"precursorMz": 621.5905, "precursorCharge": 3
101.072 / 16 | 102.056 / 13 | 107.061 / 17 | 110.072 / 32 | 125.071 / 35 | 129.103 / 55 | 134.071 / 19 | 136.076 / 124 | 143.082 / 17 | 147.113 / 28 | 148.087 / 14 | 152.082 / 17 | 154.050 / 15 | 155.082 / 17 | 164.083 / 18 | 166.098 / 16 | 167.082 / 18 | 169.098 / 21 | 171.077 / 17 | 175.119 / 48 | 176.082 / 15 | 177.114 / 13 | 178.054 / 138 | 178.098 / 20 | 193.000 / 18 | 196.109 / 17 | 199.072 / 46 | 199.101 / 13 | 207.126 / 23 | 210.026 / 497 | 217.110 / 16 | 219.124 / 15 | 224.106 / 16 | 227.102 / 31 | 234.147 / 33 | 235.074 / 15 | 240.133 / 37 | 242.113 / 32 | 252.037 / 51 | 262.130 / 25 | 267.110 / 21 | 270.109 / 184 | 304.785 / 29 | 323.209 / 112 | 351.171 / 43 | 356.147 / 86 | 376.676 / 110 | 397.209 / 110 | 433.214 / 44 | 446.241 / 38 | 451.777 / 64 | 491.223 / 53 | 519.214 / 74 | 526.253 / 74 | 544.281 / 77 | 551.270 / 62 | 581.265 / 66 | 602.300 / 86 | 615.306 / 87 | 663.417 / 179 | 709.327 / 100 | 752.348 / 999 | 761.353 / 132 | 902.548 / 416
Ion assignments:
immonium Q	101.072
immonium E	102.056
immonium H	110.072
y1-H2O	129.103
immonium Y	136.076
y1	147.113
b2-CH4SO	171.077
y2	234.147
b2	235.074
PEE internal	356.147
y6 2+	376.676
y3	397.209
y4	526.253
y6	752.348
Interpretation: SM[Oxidation]M[Oxidation]EHATQYPEEYSK (prob. 0.90)
Mods: oxidation on M2 and oxidation on M3 | Chemical formula: C78H115N19O30S2 | Intensity explained: 35% | Backbone bonds with an ion: 6 of 14 | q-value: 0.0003 | Protein's organism: Chlamydomonas reinhardtii | Stretches of unproven order: S1-M2, M3-Y9, P10-E11

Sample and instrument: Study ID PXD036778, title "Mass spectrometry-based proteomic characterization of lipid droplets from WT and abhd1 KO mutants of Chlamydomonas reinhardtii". Species: Chlamydomonas reinhardtii. Conditions of this sample: material: isolated lipid droplets; treatment: nitrogen starvation; genotype: abhd1-2 knockout. The proteins had been digested by trypsin. The mass spectrometer was Q Exactive HF.